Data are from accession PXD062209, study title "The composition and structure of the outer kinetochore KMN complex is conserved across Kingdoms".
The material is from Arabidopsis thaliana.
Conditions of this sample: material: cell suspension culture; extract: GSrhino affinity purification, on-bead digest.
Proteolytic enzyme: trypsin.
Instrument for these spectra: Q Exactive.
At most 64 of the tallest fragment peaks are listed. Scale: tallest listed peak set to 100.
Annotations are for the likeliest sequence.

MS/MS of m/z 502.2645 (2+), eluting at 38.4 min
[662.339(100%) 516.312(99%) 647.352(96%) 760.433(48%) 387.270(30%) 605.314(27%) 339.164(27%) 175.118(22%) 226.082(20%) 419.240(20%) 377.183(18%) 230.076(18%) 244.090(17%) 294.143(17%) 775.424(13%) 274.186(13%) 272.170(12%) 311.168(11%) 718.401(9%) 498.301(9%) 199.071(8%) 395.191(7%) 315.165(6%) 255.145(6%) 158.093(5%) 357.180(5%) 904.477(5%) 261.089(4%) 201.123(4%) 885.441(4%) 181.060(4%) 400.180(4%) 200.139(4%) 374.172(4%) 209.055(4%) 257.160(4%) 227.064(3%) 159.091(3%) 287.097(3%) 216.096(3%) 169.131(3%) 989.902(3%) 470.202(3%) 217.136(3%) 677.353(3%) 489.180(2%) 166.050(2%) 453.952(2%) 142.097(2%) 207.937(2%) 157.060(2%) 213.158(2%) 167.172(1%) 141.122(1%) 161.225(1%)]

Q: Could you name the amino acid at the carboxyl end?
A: Arginine, i.e. R.

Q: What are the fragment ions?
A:
- y1-NH3+, 158.093
- y1+, 175.118
- int(LV), 213.158
- a2+, 216.096
- b2-H2O+, 226.082
- b2-NH3+, 227.064
- b2+, 244.090
- y2-NH3+, 257.160
- int(ME), 261.089
- y2+, 274.186
- b3-H2O+, 339.164
- b3+, 357.180
- int(LME), 374.172
- y3+, 387.270
- b4-H2O+, 470.202
- y4-H2O+, 498.301
- y4+, 516.312
- y5+, 647.352
- y6+, 760.433

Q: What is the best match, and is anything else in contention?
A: ENLMELVR [0.99]
Likely interfering peptide: GGDLGWFPR, 2+, precursor 502.75. Ions: b3+ 230.076, y2+ 272.170, b5+ 400.180, y3+ 419.240, y4+ 605.314, y5+ 662.339, y6+ 775.424